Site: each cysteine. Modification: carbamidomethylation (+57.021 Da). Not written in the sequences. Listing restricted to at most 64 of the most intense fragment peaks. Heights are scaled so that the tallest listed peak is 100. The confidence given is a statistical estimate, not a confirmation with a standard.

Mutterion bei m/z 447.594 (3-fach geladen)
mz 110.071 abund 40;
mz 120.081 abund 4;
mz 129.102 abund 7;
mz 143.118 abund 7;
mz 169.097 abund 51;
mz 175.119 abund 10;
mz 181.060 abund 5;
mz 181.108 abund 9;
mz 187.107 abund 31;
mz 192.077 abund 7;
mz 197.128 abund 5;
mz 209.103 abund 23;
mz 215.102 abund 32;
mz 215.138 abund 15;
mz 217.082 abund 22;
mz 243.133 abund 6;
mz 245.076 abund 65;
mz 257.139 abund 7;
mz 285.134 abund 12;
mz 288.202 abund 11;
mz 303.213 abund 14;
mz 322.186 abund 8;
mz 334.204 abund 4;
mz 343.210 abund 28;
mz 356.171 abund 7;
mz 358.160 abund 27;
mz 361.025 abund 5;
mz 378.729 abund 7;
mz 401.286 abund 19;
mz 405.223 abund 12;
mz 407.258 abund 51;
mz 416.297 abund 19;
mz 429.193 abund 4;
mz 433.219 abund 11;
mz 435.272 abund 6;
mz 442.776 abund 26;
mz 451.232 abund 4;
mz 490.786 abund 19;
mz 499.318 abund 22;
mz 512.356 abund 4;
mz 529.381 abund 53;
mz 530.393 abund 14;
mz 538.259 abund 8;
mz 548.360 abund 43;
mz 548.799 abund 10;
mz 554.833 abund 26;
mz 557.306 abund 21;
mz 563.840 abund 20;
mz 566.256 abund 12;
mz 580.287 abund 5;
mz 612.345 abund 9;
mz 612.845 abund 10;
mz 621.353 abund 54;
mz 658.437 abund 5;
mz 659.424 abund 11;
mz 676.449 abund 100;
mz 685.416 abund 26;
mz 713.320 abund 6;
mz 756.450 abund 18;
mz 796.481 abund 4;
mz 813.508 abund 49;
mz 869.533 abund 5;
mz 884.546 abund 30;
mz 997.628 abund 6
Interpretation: VDELAHFLLRK (99%)
PTMs: none
Elemental formula: C62H101N17O16
Calculated mass: 1339.7612 Da
Explained intensity: 68%
Backbone bonds with an ion: 9 of 10
Measured neutral mass: 1339.760 Da
Order not shown by the fragments: R10-K11
Matched peaks: [(110.071, "Imm-H"), (120.081, "Imm-F"), (129.102, "y1-H2O"), (181.108, "int. AH-CO"), (187.107, "a2"), (209.103, "int. AH"), (215.102, "b2"), (215.138, "int. EL-CO"), (217.082, "int. DE-CO"), (243.133, "int. EL"), (245.076, "int. DE"), (257.139, "int. HF-CO"), (285.134, "int. HF"), (303.213, "y2"), (322.186, "int. LAH"), (356.171, "int. AHF"), (358.160, "int. DEL"), (407.258, "y6++"), (416.297, "y3"), (442.776, "y7++"), (451.232, "int. ELAH"), (499.318, "y8++"), (512.356, "y4-NH3"), (529.381, "y4"), (554.833, "y9-H2O++"), (563.840, "y9++"), (612.345, "y10-H2O++"), (612.845, "y10-NH3++"), (621.353, "y10++"), (659.424, "y5-NH3"), (676.449, "y5"), (796.481, "y6-NH3"), (813.508, "y6"), (884.546, "y7"), (997.628, "y8")]

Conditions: The sample originates from Homo sapiens. The digestion used trypsin. For these spectra the fragmentation method was HCD.